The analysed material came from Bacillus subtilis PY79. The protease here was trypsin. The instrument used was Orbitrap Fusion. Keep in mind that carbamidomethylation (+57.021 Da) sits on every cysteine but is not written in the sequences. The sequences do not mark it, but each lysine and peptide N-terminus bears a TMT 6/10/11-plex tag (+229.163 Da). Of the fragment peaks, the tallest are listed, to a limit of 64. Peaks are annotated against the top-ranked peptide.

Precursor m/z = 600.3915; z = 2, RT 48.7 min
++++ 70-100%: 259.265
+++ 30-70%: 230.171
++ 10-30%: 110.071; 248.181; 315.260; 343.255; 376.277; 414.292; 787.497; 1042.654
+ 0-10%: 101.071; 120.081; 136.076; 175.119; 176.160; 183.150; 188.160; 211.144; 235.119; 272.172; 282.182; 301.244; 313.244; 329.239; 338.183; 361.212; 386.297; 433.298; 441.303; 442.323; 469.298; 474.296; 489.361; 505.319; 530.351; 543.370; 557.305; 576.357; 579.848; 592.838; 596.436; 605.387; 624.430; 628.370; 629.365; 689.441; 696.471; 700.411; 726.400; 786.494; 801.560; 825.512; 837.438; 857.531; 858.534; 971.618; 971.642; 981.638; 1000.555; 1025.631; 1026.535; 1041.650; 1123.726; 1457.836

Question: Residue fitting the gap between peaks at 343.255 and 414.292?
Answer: Taking the difference yields 71.037, in agreement with alanine (A), residue mass 71.037.

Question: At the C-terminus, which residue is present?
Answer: Lysine, i.e. K.

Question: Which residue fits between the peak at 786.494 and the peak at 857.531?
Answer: The gap amounts to 71.037; the matching residue is alanine (A) at residue mass 71.037.

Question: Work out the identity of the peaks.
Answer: y1 +K = 376.28 | y2 +E = 505.32 | y3 +A = 576.36 | y4 +I = 689.44 | y5 +P = 786.49 | y6 +A = 857.53 | b1 +L = 343.26 | b2 +A = 414.29 | b4 +PI = 624.43 | a1 = 315.26 | a2 = 386.30 | a4 = 596.44 | API internal = 282.18 | whole tag = 230.17

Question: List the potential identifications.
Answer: LAPIAEK (99%)

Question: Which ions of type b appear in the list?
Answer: b1, b2 and b4.

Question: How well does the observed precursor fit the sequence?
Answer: The calculated m/z comes out at 600.3918, for an error of -0.5 ppm.

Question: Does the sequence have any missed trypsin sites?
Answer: Missed sites: 0.

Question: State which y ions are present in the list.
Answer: y1, y2, y3, y4, y5 and y6.